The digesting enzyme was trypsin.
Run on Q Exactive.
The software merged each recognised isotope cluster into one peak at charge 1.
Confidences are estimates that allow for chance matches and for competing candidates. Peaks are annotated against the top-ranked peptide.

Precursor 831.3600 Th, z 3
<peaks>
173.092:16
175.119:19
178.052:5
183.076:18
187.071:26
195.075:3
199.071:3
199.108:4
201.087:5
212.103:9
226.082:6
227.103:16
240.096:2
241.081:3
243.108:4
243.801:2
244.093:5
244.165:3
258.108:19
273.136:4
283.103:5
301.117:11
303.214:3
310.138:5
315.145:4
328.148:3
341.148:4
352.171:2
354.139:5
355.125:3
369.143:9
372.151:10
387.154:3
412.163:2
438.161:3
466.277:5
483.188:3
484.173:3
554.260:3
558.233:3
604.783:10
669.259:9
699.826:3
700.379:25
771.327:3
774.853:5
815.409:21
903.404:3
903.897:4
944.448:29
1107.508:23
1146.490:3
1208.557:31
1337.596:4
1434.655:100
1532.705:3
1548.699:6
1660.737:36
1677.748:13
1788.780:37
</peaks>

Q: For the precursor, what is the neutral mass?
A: The value is 2491.058 Da, the product of (m/z − 1.00728) and 3.

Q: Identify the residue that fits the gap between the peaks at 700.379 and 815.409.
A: The residue mass of aspartate (D) is 115.027, which matches the gap of 115.030.

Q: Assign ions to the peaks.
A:
175.119 y1 +R
303.214 y2 +K
466.277 y3 +Y
700.379 y5 +SF
815.409 y6 +D
944.448 y7 +E
1107.508 y8 +Y
554.260 y8²⁺
1208.557 y9 +T
604.783 y9²⁺
1337.596 y10 +E
1434.655 y11 +P
1548.699 y12 +N
774.853 y12²⁺
1677.748 y13 +E
903.404 y14²⁺ +Q
1146.490 y18²⁺
201.087 b2 +EA
258.108 b3 +G
387.154 b4 +E
1788.780 y14-NH3
183.076 b2-H2O
240.096 b3-H2O
369.143 b4-H2O
483.188 b5-H2O
484.173 b5-NH3
669.259 b6-H2O
173.092 a2
187.071 int GE
199.108 int PE-CO
212.103 int NP
226.082 int EN-H2O
227.103 int PE
244.093 int EN
283.103 int GEN-H2O
301.117 int GEN
310.138 int PET-H2O
315.145 int WQ
328.148 int PET
341.148 int ENP
354.139 int QEN-H2O
372.151 int QEN
558.233 int ENWQ

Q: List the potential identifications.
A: EAGENWQENPETYEDSFYKR
Confidence: 0.99

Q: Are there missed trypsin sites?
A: 1, on the C-terminal side of K19.

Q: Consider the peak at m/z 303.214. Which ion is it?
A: The ion y2 gives the peak at m/z 303.214; it corresponds to the last 2 residues (KR), charge 1+.

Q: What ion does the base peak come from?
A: The peak at m/z 1434.655 is assigned to y11, which represents the last 11 residues (PETYEDSFYKR), charge 1+.

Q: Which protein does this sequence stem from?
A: Voltage-dependent calcium channel subunit alpha-2/delta-1 (CACNA2D1, P54289), residues 747 to 766.